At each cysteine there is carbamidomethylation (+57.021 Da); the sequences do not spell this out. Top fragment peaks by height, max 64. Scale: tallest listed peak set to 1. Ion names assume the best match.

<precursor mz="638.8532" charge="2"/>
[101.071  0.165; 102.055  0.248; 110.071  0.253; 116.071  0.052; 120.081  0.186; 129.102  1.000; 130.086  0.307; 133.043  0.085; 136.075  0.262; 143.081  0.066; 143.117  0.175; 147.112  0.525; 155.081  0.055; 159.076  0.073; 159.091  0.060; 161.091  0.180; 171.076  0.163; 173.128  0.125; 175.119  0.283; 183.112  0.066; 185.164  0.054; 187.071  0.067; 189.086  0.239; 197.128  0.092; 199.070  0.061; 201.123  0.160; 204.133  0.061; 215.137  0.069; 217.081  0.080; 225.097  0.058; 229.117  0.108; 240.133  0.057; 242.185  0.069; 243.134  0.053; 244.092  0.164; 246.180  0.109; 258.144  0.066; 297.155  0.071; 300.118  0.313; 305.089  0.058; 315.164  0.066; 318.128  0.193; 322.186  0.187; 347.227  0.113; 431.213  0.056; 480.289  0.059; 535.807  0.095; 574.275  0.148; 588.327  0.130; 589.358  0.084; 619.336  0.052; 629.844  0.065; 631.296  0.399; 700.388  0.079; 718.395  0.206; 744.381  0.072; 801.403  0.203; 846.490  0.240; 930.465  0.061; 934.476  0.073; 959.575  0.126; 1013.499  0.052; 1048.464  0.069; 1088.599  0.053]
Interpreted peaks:
m/z 147.112: y1
m/z 246.180: y2
m/z 347.227: y3
m/z 589.358: y5
m/z 718.395: y6
m/z 846.490: y7
m/z 959.575: y8
m/z 480.289: y8^2
m/z 588.327: y10^2
m/z 189.086: b2
m/z 318.128: b3
m/z 431.213: b4
m/z 129.102: y1-18
m/z 130.086: y1-17
m/z 700.388: y6-18
m/z 535.807: y9-18^2
m/z 171.076: b2-18
m/z 300.118: b3-18
m/z 161.091: a2
m/z 629.844: p-18^2
m/z 102.055: Imm-E
Rank 1: TSELKELETVK
ID confidence: very strong, 99%
Calculated mass: 1275.6922 Da
Explained intensity: 49%
Cleavages seen: 9 of 10
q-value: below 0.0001
From protein: Uncharacterized protein (PTTT1_LOCUS33242, A0A8J9T7E9)
Position in protein: 224-234
Organism: Phaeodactylum tricornutum
Measured neutral mass: 1275.692 Da

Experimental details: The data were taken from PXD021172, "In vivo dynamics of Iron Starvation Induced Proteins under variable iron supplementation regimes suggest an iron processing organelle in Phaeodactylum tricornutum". The biological material was derived from Phaeodactylum tricornutum. Conditions of this sample: material: cells. Protein cleavage by trypsin. The mass spectrometer was Q Exactive Plus.